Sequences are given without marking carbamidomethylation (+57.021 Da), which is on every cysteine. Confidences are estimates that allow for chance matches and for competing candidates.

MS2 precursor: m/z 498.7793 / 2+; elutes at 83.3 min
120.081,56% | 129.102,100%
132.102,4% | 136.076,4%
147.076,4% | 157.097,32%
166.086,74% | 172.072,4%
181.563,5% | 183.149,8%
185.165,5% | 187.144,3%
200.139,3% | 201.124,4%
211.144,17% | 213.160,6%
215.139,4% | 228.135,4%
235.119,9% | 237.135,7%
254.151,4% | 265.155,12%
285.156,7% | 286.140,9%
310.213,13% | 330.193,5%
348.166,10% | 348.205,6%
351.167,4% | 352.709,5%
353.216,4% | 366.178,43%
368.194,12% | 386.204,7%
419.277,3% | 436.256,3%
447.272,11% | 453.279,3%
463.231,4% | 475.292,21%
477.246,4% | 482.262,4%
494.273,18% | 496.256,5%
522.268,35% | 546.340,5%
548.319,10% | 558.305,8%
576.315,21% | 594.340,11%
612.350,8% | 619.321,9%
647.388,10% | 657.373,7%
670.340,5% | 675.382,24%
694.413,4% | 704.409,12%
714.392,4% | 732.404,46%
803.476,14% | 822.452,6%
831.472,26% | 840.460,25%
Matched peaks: y1 at 166.086, y2 at 265.155, y4 at 475.292, y5 at 612.350, y7 at 840.460, b2 at 157.097, b3 at 286.140, b5 at 522.268, b6 at 619.321, b7 at 732.404, b8 at 831.472, y7-H2O at 822.452, b7-H2O at 714.392, a2 at 129.102, a5 at 494.273, a7 at 704.409, a8 at 803.476, int PL-CO at 183.149, int LV-CO at 185.165, int PL at 211.144, int LV at 213.160, int HP at 235.119, int VH at 237.135, int PLV at 310.213, int EVH-H2O at 348.166, int HPL at 348.205, int EVH at 366.178, int VHPL at 447.272, int EVHP at 463.231, immonium F at 120.081
Shortlist:
1) GVEVHPLVF | 99%
Modifications: none; Molecular formula: C48H73N11O12; Theoretical neutral mass: 995.5440 Da; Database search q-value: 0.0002; From protein: GTP-binding nuclear protein Ran (RAN, P62826); Position in protein: 44-52; Organism: Homo sapiens; Neutral mass: 995.544 Da; Stretches of unproven order: G1-V2

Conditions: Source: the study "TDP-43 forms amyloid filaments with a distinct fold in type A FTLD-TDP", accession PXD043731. The sample material stems from Homo sapiens. Enzyme: chymotrypsin. Measured on Orbitrap Eclipse (HCD).